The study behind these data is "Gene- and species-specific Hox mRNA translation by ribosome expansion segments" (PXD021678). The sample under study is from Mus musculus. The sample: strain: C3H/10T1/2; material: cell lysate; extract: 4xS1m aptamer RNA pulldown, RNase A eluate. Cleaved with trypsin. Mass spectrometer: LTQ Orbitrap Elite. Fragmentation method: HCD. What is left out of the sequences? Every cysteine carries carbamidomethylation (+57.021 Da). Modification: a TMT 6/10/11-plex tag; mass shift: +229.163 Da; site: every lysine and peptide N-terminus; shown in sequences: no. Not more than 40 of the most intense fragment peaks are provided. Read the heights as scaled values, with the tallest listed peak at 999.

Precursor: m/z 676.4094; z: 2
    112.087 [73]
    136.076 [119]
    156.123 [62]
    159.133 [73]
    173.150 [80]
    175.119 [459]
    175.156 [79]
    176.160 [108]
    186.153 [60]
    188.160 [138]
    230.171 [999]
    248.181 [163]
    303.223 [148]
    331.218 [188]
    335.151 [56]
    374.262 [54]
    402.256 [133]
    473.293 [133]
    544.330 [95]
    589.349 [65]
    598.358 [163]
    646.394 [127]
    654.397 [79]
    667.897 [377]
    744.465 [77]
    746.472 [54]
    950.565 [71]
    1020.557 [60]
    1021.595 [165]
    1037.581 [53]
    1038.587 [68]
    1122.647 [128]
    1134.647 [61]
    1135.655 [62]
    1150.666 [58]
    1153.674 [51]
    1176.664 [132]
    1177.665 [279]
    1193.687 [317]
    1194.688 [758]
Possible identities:
1. TAAAKFER 0.98
Mods: only the fixed ones
Elemental formula: C55[13C]8H104N14[15N]2O16
Calculated monoisotopic mass: 1350.8025 Da
Matched intensity: 46%
Source protein: Ribonuclease pancreatic (RNASE1, P61823)
Measured neutral mass: 1350.804 Da
Termini: one end was not made by the enzyme
Peak assignments:
- 112.087: imm(R-NH3)
- 175.119: y1
- 230.171: whole tag
- 303.223: a1
- 331.218: b1
- 374.262: a2
- 402.256: b2
- 473.293: b3
- 544.330: b4
- 589.349: b7++
- 667.897: p-NH3++
- 950.565: y6
- 1021.595: y7